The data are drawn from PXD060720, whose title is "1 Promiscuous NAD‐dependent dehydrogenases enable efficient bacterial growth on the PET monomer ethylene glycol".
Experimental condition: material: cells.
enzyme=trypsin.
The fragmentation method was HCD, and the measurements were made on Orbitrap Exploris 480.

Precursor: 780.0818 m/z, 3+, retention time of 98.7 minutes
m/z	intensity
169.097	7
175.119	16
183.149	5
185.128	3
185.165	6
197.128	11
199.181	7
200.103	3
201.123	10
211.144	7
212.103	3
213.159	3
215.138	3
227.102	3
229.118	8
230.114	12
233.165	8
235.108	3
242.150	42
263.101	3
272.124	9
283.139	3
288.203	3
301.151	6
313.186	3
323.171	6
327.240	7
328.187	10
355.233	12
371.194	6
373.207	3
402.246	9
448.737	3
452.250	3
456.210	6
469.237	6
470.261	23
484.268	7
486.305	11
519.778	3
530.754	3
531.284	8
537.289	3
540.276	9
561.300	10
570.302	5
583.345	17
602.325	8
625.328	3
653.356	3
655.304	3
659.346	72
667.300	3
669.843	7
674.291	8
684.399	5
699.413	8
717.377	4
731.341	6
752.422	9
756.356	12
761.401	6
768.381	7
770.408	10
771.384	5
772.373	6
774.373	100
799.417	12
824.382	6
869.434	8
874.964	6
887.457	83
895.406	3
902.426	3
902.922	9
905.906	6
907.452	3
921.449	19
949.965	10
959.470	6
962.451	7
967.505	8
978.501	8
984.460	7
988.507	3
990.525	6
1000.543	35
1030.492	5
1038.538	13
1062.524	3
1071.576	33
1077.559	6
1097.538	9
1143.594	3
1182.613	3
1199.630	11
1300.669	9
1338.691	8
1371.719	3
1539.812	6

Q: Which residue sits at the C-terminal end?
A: Arginine (R).

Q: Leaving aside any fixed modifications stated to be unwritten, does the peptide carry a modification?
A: No modifications to list.

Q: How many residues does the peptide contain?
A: 23 residues long.

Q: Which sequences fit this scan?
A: AAVLDITDPAATQALIDGAENLR
Reliability: confident
Other candidates: none in contention

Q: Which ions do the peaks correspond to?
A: int PA (169.097), y1+ (175.119), int AL (185.128), int VL-CO (185.165), int IT-H2O (197.128), int QA (200.103), int LD-CO (201.123), int TQ-H2O (212.103), int VL (213.159), int IT (215.138), int LD (229.118), int TQ (230.114), b3+ (242.150), int ATQ-H2O (283.139), y2+ (288.203), int ATQ (301.151), int QAL (313.186), a4+ (327.240), int VLD (328.187), b4+ (355.233), y3+ (402.246), b5-H2O+ (452.250), int PAATQ (469.237), b5+ (470.261), y4+ (531.284), int PAATQA (540.276), b6+ (583.345), y5+ (602.325), y6+ (659.346), b7+ (684.399), y7-H2O+ (756.356), y15-H2O++ (761.401), y15++ (770.408), y7+ (774.373), b8+ (799.417), y8+ (887.457), b10+ (967.505), y9+ (1000.543), b11+ (1038.538), y10+ (1071.576), y11-NH3+ (1182.613), y11+ (1199.630), b14+ (1338.691), y13+ (1371.719), y15+ (1539.812)

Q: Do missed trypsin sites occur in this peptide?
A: No missed sites.

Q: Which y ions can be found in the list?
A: y1, y2, y3, y4, y5, y6, y7, y8, y9, y10, y11, y13 and y15.

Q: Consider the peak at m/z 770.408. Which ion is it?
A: The signal at m/z 770.408 is annotated y15++: the last 15 residues (PAATQALIDGAENLR), charge 2+.